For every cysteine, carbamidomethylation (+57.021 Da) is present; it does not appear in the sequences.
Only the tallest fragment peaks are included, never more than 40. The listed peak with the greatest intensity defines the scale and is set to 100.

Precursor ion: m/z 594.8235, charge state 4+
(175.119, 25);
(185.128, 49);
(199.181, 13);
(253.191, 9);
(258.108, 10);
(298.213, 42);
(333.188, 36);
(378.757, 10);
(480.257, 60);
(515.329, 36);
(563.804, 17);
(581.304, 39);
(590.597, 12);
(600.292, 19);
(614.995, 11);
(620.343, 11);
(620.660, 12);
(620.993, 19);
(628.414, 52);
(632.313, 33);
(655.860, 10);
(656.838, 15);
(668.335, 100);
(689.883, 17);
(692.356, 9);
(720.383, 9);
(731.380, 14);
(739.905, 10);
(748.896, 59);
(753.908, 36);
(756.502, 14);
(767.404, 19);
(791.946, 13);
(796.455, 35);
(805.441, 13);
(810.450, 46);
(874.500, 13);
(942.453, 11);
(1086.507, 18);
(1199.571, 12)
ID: LALLGSPEHHALAEGLVSTFTGR, firm
PTMs: none | Calculated monoisotopic mass: 2375.2597 Da | Precursor error: +2.2 ppm | Backbone bonds with an ion: 13 of 22 | Observed mass: 2375.265 Da
Peak assignments:
175.119: y1
185.128: b2
258.108: int AEG
298.213: b3
333.188: y3
480.257: y4
563.804: b11^2
581.304: y5
620.343: b12^2
655.860: b13^2
668.335: y6
720.383: b14^2
731.380: y21^3
748.896: b15^2
767.404: y7
805.441: b16^2

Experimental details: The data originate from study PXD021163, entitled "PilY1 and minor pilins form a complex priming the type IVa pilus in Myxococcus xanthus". Material from Myxococcus xanthus DK 1622 was analysed. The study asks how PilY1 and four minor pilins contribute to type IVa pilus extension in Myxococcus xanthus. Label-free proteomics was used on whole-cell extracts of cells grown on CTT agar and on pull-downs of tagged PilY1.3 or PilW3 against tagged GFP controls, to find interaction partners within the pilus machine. The digesting enzyme was trypsin. Recorded on Q Exactive.